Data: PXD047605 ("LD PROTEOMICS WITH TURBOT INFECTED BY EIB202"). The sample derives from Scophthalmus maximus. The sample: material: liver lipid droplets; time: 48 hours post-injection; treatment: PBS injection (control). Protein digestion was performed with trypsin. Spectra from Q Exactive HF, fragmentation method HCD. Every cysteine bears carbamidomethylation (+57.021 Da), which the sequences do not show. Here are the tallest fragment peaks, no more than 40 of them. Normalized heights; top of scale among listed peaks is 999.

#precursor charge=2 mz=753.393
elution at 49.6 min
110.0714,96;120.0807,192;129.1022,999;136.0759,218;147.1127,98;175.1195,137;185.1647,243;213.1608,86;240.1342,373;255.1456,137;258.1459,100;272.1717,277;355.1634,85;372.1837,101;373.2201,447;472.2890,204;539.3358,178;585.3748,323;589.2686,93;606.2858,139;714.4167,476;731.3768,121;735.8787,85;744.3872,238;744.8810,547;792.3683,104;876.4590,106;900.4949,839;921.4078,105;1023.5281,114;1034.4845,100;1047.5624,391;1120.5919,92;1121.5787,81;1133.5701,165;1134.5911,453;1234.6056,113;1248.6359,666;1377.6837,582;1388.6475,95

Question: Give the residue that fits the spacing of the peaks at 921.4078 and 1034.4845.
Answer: Subtraction gives 113.0767, which matches the residue mass of leucine or isoleucine (L/I) (113.0841).

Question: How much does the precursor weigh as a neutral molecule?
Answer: Computed: 1504.771 Da. Method: (m/z − 1.00728) × 2.

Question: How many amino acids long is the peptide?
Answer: The peptide is 12 residues long.

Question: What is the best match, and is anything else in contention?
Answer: KENSFWELVTPR
Probability: 99%

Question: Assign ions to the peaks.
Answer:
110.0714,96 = unknown;120.0807,192 = Imm-F;129.1022,999 = unknown;136.0759,218 = unknown;147.1127,98 = unknown;175.1195,137 = y1;185.1647,243 = internal LV-CO;213.1608,86 = internal LV;240.1342,373 = b2-H2O;255.1456,137 = y2-NH3;258.1459,100 = b2;272.1717,277 = y2;355.1634,85 = b3-NH3;372.1837,101 = b3;373.2201,447 = y3;472.2890,204 = y4;539.3358,178 = unknown;585.3748,323 = y5;589.2686,93 = b5-NH3;606.2858,139 = b5;714.4167,476 = y6;731.3768,121 = unknown;735.8787,85 = unknown;744.3872,238 = precursor-H2O^2;744.8810,547 = precursor-NH3^2;792.3683,104 = b6;876.4590,106 = unknown;900.4949,839 = y7;921.4078,105 = b7;1023.5281,114 = unknown;1034.4845,100 = b8;1047.5624,391 = y8;1120.5919,92 = unknown;1121.5787,81 = unknown;1133.5701,165 = b9;1134.5911,453 = y9;1234.6056,113 = b10;1248.6359,666 = y10;1377.6837,582 = y11;1388.6475,95 = unknown

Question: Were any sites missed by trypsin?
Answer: 1; cleavage was missed after K1.

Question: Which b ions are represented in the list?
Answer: b2, b3, b5, b6, b7, b8, b9 and b10.

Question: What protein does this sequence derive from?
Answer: O-acyltransferase (soat2, A0A8D3AMZ9), residues 512 to 523.